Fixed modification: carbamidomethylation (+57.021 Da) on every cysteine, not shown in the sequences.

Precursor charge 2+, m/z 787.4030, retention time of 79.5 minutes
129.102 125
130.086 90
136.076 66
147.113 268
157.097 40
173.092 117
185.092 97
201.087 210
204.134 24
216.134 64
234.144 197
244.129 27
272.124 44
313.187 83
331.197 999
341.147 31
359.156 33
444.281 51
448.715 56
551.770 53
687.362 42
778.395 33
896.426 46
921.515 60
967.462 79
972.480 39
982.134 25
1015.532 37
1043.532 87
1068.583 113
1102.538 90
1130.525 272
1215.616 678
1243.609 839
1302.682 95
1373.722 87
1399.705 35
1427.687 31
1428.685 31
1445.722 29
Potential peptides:
* AEASFFSRAYIPSK, 99%
Chemical formula: C73H108N18O21
Calculated monoisotopic mass: 1572.7936 Da
Matched intensity: 93%
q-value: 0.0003
Protein: Coatomer subunit beta' (LOC113504086, A0A7E5WNS7)
Specificity: one end was not made by the enzyme
Annotation: 129.102 [y1-H2O]; 130.086 [y1-NH3]; 136.076 [imm Y]; 147.113 [y1]; 157.097 [int(PS-CO)]; 173.092 [a2]; 185.092 [int(PS)]; 201.087 [b2]; 216.134 [y2-H2O]; 234.144 [y2]; 244.129 [a3]; 272.124 [b3]; 313.187 [y3-H2O]; 331.197 [y3]; 341.147 [b4-H2O]; 359.156 [b4]; 444.281 [y4]; 448.715 [b8^2+]; 687.362 [y12^2+]; 778.395 [prec-H2O^2+]; 896.426 [b8]; 921.515 [y8]; 967.462 [b9]; 1068.583 [y9]; 1130.525 [b10]; 1215.616 [a11]; 1243.609 [b11]; 1302.682 [y11]; 1373.722 [y12]; 1399.705 [a13]; 1427.687 [b13]; 1428.685 [b13 isotope]

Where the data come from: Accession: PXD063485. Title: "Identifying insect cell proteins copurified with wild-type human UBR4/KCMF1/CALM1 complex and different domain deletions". The sample under study is from Trichoplusia ni. Recorded for this sample: strain: High Five cells; material: purified recombinant human UBR4/KCMF1/CALM1 complex with copurified insect proteins; extract: HisTrap affinity and size-exclusion purification. The digest was prepared with trypsin. Instrument and fragmentation method: Orbitrap Exploris 480, HCD.